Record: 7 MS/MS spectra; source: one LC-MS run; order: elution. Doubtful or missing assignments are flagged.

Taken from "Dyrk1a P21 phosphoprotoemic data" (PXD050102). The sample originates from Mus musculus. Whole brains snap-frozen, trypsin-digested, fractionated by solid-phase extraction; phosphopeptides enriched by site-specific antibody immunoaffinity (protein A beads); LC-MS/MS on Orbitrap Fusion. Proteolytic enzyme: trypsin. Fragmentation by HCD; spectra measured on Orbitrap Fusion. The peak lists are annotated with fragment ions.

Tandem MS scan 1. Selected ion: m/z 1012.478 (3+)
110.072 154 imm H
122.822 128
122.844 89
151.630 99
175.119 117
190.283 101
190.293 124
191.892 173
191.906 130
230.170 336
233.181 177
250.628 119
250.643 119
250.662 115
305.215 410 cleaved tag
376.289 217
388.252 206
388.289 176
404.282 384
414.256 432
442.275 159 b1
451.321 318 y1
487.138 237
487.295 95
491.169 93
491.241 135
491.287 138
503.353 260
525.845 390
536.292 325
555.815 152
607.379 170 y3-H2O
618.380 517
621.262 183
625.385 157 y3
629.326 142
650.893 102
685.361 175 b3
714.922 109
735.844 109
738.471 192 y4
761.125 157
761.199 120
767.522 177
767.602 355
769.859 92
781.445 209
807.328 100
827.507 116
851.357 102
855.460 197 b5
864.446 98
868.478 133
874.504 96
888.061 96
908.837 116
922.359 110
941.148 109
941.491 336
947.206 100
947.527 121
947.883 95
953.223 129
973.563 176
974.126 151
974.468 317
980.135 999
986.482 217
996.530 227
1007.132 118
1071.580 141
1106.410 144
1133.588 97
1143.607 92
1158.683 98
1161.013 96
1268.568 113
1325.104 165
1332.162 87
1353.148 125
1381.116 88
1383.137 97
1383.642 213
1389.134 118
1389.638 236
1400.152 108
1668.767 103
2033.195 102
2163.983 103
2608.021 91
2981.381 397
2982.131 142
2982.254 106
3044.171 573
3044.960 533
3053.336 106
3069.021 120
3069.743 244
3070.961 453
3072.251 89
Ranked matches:
#1 (tmtpro)-HQDGLPY(ph)IDDSPSSS(ph)PHLSSK(tmtpro) (45%)
#2 (tmtpro)-HQDGLPY(ph)IDDS(ph)PSSSPHLSSK(tmtpro) (20%)
#3 (tmtpro)-HQDGLPY(ph)IDDSPSS(ph)SPHLSSK(tmtpro) (10%)
#4 (tmtpro)-HQDGLPY(ph)IDDSPS(ph)SSPHLSSK(tmtpro) (5%)

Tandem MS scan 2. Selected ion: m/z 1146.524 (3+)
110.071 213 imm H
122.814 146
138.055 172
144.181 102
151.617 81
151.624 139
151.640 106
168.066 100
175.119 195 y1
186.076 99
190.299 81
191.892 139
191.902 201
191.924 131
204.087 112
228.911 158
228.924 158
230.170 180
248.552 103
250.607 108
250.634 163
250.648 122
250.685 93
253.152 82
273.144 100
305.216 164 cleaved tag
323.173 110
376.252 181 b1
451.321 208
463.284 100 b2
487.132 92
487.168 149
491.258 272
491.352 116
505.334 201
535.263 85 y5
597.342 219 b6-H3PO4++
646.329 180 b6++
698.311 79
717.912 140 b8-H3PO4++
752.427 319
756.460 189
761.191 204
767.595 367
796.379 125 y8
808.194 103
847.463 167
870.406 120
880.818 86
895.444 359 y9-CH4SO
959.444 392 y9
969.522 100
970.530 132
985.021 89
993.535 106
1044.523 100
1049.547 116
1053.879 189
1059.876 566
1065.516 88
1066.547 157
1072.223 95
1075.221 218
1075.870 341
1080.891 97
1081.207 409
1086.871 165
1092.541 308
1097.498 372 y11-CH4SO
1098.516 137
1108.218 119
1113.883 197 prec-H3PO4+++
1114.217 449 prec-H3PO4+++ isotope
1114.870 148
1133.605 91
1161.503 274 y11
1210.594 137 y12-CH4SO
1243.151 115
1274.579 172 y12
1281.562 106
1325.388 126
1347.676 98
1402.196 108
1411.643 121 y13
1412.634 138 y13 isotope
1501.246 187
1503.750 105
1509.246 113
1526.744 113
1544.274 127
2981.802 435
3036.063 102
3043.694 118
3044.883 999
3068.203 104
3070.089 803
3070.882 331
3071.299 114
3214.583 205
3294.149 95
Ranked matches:
#1 (tmtpro)-ASS(ph)K(tmtpro)NDLQS(ph)PTEHISDYGFGGVM(ox)GR (65%)
#2 (tmtpro)-ASS(ph)K(tmtpro)NDLQSPT(ph)EHISDYGFGGVM(ox)GR (20%)

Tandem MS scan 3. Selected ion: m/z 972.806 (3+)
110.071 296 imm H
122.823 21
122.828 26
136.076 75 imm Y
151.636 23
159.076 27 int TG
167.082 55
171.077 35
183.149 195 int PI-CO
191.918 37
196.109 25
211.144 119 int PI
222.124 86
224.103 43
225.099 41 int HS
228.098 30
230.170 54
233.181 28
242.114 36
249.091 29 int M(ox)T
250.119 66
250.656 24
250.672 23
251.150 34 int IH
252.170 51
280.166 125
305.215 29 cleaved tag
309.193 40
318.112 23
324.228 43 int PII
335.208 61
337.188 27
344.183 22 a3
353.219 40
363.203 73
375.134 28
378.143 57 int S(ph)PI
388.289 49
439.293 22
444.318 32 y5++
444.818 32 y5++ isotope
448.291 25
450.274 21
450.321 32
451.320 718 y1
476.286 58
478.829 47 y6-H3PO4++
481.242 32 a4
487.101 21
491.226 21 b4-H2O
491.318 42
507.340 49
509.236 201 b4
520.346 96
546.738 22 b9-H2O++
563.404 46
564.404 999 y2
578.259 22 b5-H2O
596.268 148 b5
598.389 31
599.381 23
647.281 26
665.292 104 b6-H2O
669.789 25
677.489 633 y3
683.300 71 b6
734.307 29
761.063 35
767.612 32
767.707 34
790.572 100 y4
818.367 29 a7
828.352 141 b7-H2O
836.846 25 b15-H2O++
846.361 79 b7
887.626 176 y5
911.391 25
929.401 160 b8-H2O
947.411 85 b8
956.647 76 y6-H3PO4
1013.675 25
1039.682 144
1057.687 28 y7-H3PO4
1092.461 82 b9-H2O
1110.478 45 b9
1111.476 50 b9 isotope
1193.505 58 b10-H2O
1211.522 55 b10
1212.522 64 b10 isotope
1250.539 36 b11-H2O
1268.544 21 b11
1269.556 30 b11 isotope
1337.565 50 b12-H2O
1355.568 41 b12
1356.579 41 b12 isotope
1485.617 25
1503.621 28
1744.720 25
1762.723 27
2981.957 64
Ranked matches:
#1 (ac)-TDIHSSYTYTGSM(ox)TSATS(ph)PIILK(tmtpro) (98%)

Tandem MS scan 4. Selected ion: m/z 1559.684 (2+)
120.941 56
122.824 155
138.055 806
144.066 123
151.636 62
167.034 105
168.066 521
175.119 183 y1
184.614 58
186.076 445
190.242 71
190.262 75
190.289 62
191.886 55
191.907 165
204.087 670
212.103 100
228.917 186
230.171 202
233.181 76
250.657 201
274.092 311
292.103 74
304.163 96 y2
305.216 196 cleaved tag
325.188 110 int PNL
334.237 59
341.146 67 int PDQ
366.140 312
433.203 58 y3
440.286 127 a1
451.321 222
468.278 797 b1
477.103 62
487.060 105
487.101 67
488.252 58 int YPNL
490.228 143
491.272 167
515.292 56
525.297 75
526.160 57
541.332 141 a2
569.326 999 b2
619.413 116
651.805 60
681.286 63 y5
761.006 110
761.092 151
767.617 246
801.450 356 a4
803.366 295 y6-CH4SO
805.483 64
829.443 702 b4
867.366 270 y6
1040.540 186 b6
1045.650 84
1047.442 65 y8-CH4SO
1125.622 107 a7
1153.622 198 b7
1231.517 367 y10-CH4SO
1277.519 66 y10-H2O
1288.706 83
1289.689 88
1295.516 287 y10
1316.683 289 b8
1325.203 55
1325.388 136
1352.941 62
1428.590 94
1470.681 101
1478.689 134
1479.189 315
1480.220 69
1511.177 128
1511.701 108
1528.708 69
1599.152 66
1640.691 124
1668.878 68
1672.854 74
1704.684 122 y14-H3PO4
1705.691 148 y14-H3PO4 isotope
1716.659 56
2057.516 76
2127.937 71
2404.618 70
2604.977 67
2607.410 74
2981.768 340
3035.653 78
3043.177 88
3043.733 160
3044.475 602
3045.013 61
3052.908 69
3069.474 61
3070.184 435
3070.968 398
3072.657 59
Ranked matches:
#1 (tmtpro)-YTPYPNLYPDQS(ph)PSEDWTM(ox)EER (98%)

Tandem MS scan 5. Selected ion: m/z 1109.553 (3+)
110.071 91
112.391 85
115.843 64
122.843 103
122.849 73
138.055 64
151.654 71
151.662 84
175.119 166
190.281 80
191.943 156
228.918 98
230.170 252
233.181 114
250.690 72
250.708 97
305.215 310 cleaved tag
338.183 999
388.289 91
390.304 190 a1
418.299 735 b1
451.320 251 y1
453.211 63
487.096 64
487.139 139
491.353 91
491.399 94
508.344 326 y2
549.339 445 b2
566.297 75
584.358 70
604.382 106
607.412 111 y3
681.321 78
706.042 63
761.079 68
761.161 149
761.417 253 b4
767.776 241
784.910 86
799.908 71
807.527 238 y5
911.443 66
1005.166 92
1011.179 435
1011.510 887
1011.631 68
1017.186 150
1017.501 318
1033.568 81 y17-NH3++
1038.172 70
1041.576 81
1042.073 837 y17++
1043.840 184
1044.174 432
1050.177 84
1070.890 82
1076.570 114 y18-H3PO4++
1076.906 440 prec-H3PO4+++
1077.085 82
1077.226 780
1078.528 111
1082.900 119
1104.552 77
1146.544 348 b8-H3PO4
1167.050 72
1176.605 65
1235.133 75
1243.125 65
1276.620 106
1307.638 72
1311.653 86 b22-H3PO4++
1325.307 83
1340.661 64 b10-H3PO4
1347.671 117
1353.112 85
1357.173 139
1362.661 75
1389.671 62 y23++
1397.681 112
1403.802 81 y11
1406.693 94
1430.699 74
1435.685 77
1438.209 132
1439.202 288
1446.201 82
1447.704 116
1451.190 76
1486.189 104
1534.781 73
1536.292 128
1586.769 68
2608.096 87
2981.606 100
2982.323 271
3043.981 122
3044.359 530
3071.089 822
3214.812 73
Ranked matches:
#1 (tmtpro)-IMPDSNDS(ph)PPAEREPGEVVDSLVGK(tmtpro) (75%)
#2 (tmtpro)-IMPDS(ph)NDSPPAEREPGEVVDSLVGK(tmtpro) (20%)

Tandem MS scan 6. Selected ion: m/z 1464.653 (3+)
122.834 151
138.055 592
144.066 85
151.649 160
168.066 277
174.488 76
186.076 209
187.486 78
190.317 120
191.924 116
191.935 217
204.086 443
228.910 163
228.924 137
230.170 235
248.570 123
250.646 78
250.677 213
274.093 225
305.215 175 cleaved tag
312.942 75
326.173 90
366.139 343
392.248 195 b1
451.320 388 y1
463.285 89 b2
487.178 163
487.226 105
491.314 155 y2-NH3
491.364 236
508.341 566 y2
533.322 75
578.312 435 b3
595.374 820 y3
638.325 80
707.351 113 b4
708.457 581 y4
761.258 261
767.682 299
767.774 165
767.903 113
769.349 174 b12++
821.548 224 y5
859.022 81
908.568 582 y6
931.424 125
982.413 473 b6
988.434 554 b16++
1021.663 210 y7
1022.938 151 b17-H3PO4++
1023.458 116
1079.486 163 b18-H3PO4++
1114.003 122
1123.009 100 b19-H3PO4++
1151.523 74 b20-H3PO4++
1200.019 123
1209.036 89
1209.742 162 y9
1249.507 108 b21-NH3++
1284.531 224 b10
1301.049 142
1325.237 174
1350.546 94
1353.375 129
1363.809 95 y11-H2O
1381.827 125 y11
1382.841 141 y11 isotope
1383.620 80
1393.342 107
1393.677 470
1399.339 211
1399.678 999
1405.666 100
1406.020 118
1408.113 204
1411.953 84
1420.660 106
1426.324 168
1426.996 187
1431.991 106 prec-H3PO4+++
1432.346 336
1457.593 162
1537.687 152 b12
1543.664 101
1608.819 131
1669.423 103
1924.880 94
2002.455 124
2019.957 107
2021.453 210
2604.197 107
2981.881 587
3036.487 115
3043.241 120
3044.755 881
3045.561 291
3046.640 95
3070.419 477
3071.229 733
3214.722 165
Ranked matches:
#1 (tmtpro)-SADEC(cam)DGGSTPRPPEDS(ph)LSGDS(ph)DVDTASTISLLSGK(tmtpro) (80%)
#2 (tmtpro)-SADEC(cam)DGGSTPRPPEDS(ph)LSGDSDVDT(ph)ASTISLLSGK(tmtpro) (10%)

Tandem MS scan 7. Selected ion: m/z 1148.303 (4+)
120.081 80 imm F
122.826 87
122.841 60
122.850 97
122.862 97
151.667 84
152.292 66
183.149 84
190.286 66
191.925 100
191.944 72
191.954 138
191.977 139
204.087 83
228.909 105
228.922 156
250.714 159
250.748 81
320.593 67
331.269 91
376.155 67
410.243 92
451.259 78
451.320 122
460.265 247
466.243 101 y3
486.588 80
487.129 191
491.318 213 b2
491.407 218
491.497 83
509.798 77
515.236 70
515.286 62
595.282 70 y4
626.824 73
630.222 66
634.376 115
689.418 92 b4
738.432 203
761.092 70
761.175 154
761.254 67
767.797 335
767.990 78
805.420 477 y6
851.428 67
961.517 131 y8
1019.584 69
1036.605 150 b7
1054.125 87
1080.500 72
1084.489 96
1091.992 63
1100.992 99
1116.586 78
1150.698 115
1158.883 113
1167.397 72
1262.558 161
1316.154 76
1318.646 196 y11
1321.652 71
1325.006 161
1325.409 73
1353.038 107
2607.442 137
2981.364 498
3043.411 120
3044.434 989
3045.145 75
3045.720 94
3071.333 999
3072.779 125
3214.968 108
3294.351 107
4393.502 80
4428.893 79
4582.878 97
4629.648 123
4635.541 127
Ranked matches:
#1 (tmtpro)-SVPTFTVIPEGPRS(ph)PS(ph)PLMVVDNEEEPMEGVPLEQYR (30%)
#2 (tmtpro)-SVPTFT(ph)VIPEGPRS(ph)PSPLMVVDNEEEPMEGVPLEQYR (15%)
#3 (tmtpro)-SVPTFT(ph)VIPEGPRSPS(ph)PLMVVDNEEEPMEGVPLEQYR (15%)